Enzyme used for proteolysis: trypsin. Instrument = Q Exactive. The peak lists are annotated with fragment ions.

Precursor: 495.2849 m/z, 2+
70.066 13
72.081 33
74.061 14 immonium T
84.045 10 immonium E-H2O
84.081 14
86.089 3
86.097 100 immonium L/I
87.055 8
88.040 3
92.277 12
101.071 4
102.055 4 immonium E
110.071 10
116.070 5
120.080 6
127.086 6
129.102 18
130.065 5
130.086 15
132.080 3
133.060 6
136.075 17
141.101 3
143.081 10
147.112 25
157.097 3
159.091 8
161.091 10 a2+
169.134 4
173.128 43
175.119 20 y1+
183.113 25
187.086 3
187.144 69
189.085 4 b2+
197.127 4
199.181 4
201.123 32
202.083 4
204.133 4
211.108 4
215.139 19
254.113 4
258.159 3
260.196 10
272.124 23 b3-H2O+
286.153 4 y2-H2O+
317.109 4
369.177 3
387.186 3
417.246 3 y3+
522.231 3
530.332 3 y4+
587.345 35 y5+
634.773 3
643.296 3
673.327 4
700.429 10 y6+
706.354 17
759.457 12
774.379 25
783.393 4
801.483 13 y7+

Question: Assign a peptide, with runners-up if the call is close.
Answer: STTIGLIER
Match probability: 99%

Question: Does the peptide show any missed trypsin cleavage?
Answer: Count: 0.

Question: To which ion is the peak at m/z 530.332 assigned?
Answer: Ion y4+ is the peak at m/z 530.332: the last 4 residues (LIER), charge 1+.